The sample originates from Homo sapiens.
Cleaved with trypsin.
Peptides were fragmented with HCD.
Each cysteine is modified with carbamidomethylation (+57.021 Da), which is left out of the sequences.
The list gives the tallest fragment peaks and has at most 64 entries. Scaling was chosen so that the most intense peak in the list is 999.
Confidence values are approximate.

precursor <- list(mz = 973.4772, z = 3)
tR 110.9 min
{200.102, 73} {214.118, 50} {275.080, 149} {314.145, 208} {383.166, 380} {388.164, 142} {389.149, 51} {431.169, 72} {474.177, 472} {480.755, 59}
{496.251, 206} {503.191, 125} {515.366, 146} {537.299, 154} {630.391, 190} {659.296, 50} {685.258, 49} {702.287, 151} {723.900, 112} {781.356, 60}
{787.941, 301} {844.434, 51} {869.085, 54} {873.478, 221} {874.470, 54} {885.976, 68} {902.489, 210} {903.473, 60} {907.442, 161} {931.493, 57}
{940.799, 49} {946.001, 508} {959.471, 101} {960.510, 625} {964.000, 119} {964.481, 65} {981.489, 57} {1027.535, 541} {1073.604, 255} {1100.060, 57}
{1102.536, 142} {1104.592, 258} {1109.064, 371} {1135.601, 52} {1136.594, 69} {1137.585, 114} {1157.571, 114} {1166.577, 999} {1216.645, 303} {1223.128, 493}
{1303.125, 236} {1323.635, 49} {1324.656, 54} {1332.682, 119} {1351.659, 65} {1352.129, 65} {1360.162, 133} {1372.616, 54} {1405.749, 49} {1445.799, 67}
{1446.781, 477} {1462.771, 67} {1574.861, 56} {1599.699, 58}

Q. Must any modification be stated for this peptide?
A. Yes. The peptide carries the following: carbamylation on the N-terminus.

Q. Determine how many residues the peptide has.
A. A total of 26 residues.

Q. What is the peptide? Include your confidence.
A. [+43.0058]-GVNCIDYYSGGDKPYLISGADDRLVK
Confidence: very strong

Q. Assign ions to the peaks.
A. {"y(4)": 515.366, "y(5)": 630.391, "y(8)": 873.478, "y(9)": 960.510, "y(9) 2+": 480.755, "y(10)": 1073.604, "y(10) 2+": 537.299, "y(13)": 1446.781, "y(13) 2+": 723.900, "y(14) 2+": 787.941, "y(17) 2+": 902.489, "y(18) 2+": 946.001, "y(19) 2+": 1027.535, "y(20) 2+": 1109.064, "y(21) 2+": 1166.577, "y(22) 2+": 1223.128, "y(23) 2+": 1303.125, "y(23) 3+": 869.085, "y(24) 2+": 1360.162, "b(2)": 200.102, "b(3)": 314.145, "b(4)": 474.177, "b(6)": 702.287, "y(20)-H2O 2+": 1100.060, "y(21)-H2O 2+": 1157.571, "y(24)-NH3 2+": 1351.659, "b(6)-NH3": 685.258, "VN internal": 214.118, "NC internal": 275.080, "NCI internal": 388.164, "CID internal": 389.149, "NCID internal": 503.191}